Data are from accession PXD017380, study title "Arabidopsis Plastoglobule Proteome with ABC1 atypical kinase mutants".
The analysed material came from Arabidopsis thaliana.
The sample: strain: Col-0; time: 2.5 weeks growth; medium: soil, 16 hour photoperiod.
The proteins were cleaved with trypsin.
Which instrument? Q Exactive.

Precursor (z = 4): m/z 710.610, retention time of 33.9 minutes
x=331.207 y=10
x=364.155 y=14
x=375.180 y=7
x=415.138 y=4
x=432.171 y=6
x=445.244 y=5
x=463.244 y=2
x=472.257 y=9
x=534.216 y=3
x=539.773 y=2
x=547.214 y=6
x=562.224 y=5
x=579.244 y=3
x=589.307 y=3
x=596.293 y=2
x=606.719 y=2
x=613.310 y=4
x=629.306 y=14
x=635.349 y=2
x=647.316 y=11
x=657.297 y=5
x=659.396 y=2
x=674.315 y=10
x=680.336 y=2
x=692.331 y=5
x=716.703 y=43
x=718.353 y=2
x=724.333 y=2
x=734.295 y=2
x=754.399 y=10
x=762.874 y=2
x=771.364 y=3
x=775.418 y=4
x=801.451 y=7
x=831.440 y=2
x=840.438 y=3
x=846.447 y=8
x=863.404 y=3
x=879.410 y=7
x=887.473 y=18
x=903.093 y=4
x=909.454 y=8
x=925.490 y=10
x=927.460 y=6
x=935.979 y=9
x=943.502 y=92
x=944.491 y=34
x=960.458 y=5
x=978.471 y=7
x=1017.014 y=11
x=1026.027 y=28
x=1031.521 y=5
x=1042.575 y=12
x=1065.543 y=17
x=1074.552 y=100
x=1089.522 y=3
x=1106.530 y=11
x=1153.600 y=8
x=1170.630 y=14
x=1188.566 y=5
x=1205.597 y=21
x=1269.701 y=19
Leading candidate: TNTDFLPYNGDGFKVQVPAKW[Oxidation]NPSK (85%)
Modified residues: oxidation on W21; Calculated monoisotopic mass: 2838.3977 Da; Matched intensity: 80%; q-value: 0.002; From protein: Oxygen-evolving enhancer protein 2-1, chloroplastic (PSBP1, Q42029); Residues: 91-115; Taxon: Arabidopsis thaliana; Neutral mass: 2838.411 Da; Residues whose order the peaks leave open: T1-D4, G10-D11, G12-K14, N22-K25
Explained peaks: y4 = 445.24; y5 = 647.32; y6 = 775.42; y7 = 846.45; y8 = 943.50; y8 2+ = 472.26; y9 = 1042.58; y10 = 1170.63; y11 = 1269.70; y11 2+ = 635.35; y14 2+ = 801.45; y16 2+ = 887.47; y17 2+ = 944.49; y18 2+ = 1026.03; y19 2+ = 1074.55; y19 3+ = 716.70; y20 3+ = 754.40; b4 = 432.17; b5 = 579.24; b6 = 692.33; y5-H2O = 629.31; y8-H2O = 925.49; y8-H2O 2+ = 463.24; y10-NH3 = 1153.60; y17-NH3 2+ = 935.98; y18-H2O 2+ = 1017.01; y19-H2O 2+ = 1065.54; b5-NH3 = 562.22; b6-H2O = 674.32; b7-H2O = 771.36; int. TDF = 364.16; int. PYNGD = 547.21; int. PAKW[Oxidation]N = 613.31